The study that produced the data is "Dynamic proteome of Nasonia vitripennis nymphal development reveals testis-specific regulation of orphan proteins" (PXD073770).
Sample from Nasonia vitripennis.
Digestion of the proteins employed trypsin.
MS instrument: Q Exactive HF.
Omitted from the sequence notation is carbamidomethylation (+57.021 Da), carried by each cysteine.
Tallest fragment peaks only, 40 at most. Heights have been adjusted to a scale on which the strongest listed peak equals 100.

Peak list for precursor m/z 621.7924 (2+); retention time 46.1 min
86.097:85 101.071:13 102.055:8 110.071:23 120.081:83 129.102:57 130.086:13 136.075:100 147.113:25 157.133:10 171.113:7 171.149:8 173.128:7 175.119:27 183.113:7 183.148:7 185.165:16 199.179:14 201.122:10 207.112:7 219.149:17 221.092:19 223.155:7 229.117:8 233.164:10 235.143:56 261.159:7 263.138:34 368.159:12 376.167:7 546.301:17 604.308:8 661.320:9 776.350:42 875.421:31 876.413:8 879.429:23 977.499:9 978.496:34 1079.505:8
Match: YGFVDDTGNVR
P(correct): 0.99
Mods: none; Chemical formula: C54H79N15O19; Precursor error: +2.1 ppm; Explained intensity: 39%; Bond coverage: 7 of 10; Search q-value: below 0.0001; Taxon: Nasonia vitripennis
What each peak is: 136.075 -> Y immonium, 120.081 -> F immonium, 776.350 -> y7, 875.421 -> y8, 175.119 -> y1, 221.092 -> b2, 546.301 -> y5, 368.159 -> b3, 661.320 -> y6, 1079.505 -> y10